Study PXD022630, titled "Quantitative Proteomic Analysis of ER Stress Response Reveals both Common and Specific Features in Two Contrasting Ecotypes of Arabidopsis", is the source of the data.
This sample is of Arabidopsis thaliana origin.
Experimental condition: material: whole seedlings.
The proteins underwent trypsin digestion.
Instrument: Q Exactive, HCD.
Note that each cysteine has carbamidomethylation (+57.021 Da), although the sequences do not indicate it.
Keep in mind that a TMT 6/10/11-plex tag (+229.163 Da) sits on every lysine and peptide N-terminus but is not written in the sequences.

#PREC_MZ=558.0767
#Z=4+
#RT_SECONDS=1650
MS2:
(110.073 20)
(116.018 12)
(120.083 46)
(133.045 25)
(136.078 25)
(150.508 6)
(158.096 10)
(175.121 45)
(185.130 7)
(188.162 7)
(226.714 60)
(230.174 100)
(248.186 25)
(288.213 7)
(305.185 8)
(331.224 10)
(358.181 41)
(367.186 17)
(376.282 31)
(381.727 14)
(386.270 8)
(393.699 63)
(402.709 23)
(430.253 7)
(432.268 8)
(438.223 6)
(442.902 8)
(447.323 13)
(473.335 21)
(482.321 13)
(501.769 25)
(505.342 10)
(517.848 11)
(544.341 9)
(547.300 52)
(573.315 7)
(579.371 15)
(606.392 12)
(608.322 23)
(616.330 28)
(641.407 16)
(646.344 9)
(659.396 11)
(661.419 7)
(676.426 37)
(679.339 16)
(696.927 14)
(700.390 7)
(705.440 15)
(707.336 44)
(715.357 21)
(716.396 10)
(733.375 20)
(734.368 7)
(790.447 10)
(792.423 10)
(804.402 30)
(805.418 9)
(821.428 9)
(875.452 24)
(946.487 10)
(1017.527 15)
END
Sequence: TTDCLQTFKPPPPLR
Confidence in the match: very high
Calculated mass: 2228.2393 Da; Precursor mass error: +17.2 ppm; Explained intensity: 40%; Cleavages seen: 11 of 14; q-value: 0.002; Precursor neutral mass: 2228.278 Da; Order taken from the database: T7-K9
Identified fragments: y1 (175.121), y2 (288.213), y4 (482.321), y5 (579.371), y6 (676.426), y9^2+ (641.407), y10^2+ (705.440), b1 (331.224), b2 (432.268), b3 (547.300), b4 (707.336), y1-NH3 (158.096), y6-NH3 (659.396), y10-NH3^2+ (696.927), a4 (679.339), int. TFK (606.392), Imm-F (120.083), Imm-C(cam) (133.045), tag ion (230.174)